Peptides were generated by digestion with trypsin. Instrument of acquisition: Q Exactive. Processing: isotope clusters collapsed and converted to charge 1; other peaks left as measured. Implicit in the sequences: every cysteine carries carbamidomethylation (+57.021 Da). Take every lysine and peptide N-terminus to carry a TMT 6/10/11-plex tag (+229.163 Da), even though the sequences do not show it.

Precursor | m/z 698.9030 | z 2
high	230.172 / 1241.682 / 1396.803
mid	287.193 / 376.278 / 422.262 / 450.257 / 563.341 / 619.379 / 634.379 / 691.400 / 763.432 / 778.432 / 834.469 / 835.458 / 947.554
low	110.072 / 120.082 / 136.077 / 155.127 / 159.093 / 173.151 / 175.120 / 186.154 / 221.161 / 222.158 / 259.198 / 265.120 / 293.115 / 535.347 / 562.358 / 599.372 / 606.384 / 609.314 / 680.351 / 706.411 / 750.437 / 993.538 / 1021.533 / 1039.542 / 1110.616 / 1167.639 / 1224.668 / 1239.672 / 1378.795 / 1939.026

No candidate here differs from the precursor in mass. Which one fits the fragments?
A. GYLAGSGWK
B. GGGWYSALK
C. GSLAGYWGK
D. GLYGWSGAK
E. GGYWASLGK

Option A.

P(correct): 0.99
Fragment assignments: Imm-Y 136.077 | Imm-W 159.093 | cleaved tag 230.172 | a1 259.198 | b1 287.193 | y1 376.278 | a2 422.262 | b2 450.257 | a3 535.347 | y2 562.358 | b3 563.341 | a4 606.384 | y3 619.379 | b4 634.379 | b5 691.400 | y4 706.411 | a6 750.437 | y5 763.432 | b6 778.432 | y6 834.469 | b7 835.458 | y7 947.554 | a8 993.538 | b8 1021.533 | y8 1110.616 | precursor 1396.803